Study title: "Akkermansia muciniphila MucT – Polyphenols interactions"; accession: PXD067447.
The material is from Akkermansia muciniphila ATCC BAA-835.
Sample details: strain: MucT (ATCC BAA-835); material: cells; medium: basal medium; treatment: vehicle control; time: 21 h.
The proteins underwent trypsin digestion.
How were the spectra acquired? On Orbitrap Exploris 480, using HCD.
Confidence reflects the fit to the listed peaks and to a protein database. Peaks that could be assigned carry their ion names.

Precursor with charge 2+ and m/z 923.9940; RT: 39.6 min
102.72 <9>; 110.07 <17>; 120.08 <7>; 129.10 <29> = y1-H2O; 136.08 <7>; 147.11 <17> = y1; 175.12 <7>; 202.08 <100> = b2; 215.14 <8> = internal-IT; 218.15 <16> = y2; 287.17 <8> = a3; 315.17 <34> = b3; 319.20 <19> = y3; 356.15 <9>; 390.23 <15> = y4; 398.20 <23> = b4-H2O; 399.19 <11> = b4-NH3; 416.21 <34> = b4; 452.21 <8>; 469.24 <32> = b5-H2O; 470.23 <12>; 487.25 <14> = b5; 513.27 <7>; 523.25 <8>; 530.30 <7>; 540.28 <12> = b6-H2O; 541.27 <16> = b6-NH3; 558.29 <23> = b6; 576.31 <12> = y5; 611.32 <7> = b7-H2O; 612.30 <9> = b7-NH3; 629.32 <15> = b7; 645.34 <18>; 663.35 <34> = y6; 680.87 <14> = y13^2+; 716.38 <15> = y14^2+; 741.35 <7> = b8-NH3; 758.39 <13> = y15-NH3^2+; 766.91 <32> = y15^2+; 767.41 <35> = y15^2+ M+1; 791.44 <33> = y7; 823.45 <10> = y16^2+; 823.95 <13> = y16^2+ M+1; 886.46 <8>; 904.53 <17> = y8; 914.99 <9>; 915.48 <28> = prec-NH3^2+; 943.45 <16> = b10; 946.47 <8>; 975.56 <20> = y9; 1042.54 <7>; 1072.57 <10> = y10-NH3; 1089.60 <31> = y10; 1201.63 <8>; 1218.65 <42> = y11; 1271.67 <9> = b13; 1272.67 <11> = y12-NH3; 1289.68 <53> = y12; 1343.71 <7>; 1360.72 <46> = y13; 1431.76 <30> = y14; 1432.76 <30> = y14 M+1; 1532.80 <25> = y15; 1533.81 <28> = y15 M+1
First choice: SNITAAAENAIKSWATAK (high)
Modifications: none
Precursor mass error: +8.1 ppm
Matched intensity: 87%
Bonds covered: 16 of 17
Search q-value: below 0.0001
Observed mass: 1845.973 Da
Order not fixed by the main ion series: S1-N2